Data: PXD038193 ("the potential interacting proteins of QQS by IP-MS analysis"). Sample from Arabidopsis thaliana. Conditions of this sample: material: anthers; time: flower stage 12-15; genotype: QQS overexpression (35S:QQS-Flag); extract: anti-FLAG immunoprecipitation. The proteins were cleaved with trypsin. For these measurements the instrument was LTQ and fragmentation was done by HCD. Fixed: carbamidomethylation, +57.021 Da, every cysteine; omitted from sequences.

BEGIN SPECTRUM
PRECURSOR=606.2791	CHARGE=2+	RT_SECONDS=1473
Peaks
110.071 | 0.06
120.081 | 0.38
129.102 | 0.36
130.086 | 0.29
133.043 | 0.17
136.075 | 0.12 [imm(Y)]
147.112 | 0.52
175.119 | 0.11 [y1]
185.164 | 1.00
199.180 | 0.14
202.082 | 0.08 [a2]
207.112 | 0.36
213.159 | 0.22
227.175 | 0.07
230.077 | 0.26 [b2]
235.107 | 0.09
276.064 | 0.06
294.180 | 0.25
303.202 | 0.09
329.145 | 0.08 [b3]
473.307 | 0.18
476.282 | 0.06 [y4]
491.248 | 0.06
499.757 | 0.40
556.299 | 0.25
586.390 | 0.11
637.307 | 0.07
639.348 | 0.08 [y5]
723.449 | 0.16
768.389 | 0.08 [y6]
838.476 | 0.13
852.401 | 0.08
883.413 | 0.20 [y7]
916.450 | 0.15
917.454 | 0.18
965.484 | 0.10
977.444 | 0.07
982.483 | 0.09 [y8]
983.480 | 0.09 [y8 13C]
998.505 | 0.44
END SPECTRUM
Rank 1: NDVDEYLTSR (0.90)
Formula: C50H78N14O21
Monoisotopic mass: 1210.5466 Da
Share of listed intensity explained: 16%
Backbone bonds with an ion: 6 of 9
Precursor neutral mass: 1210.544 Da